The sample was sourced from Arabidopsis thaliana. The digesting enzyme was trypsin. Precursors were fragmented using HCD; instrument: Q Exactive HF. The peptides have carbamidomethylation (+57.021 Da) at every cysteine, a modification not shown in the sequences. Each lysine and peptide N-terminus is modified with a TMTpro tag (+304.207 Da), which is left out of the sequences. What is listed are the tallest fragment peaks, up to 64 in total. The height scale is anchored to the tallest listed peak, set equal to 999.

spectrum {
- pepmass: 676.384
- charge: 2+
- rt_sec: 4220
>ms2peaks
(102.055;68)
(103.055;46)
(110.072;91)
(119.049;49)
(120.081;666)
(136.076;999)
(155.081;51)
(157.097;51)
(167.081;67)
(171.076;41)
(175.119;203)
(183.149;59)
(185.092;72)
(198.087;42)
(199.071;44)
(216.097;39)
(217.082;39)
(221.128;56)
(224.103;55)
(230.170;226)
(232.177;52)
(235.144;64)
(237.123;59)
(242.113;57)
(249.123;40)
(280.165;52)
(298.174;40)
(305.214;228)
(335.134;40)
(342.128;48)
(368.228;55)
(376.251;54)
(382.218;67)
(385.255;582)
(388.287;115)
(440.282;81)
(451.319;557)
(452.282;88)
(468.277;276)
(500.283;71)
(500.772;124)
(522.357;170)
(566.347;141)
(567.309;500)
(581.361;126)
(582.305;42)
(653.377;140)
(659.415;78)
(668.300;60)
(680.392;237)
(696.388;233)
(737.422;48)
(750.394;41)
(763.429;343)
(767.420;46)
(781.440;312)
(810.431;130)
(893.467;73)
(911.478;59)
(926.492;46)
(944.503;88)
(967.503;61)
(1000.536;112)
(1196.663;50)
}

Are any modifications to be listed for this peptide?
No, there is none to report.

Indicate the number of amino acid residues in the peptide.
Residues: 9.

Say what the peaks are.
- immonium F, 120.08
- y1, 175.12
- tag ion, 305.21
- y3-NH3, 368.23
- b1, 376.25
- y3, 385.26
- y4, 500.28
- b6, 967.50

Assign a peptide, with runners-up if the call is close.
{"ATFLDDPLR": "fairly confident, 95%"}
Probably co-isolated: FDITYVDTNSDK (3+, m/z 676.03): y1 451.32, y2 566.35, b2 567.31, y3 653.38, b3 680.39, y4 767.42, b4 781.44, b5 944.50